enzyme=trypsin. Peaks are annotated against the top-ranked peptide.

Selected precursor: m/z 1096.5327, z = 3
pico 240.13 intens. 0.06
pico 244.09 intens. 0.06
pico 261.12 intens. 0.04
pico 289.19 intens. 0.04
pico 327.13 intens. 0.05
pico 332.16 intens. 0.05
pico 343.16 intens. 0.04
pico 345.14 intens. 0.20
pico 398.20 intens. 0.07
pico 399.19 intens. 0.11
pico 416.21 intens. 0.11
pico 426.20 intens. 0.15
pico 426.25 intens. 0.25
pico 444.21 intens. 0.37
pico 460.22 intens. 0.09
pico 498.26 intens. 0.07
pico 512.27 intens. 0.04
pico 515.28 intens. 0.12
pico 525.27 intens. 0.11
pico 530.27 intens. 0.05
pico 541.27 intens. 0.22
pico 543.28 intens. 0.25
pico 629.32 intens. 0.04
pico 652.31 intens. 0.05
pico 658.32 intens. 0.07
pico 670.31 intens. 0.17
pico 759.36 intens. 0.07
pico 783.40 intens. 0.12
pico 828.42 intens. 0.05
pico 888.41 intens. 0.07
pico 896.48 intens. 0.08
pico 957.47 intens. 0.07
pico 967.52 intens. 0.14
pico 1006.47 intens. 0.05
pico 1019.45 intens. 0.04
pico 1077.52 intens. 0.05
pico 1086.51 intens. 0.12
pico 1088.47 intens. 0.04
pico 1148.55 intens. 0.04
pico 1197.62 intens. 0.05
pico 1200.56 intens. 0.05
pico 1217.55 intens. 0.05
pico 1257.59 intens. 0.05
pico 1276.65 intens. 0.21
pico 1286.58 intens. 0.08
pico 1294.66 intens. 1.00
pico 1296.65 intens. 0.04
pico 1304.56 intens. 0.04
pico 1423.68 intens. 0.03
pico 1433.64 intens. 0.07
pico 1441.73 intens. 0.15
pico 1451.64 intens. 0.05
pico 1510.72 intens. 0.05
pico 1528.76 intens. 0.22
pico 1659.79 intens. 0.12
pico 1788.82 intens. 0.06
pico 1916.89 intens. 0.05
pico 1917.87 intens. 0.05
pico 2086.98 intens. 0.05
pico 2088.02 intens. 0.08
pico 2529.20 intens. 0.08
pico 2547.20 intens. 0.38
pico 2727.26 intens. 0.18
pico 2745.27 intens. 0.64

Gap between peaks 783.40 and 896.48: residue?
Gap: 113.08 | Match: leucine or isoleucine (L/I) | Residue mass: 113.08

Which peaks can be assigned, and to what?
289.19  y3 +AAK
426.25  y4 +H
541.27  y5 +N[+0.9840]
670.31  y6 +E
783.40  y7 +I
896.48  y8 +L
967.52  y9 +A
1197.62  y11 +TE
1294.66  y12 +P
1441.73  y13 +F
1528.76  y14 +S
1659.79  y15 +M
1788.82  y16 +E
1917.87  y17 +E
2088.02  y19 +GL
2547.20  y23
2745.27  y25 +PT
444.21  b5
543.28  b6 +V
1257.59  b13
652.31  y6-H2O
1276.65  y12-H2O
2529.20  y23-H2O
2727.26  y25-H2O
240.13  b3-H2O
426.20  b5-H2O
525.27  b6-H2O
416.21  a5
515.28  a6
244.09  int(GAD)
261.12  int(PY)
332.16  int(PYA)
343.16  int(GADV)
345.14  int(TGAD)
399.19  int(PTEA)
460.22  int(PYAQ)
512.27  int(PTEAL)
658.32  int(PTPYAQ)

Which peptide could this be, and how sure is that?
VTGADVPTPYAQGLEEMSFPTEALIEN[+0.9840]HAAK
Probability: 0.99

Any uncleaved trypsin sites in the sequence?
Missed cleavages: none.

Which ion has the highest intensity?
The ion y12 gives the peak at m/z 1294.66; it corresponds to the last 12 residues (PTEALIENHAAK), charge 1+.

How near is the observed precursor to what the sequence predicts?
The deviation from the calculated m/z of 1096.5307 is +1.8 ppm.

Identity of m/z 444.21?
The m/z 444.21 peak is b5, meaning the first 5 residues (VTGAD), charge 1+.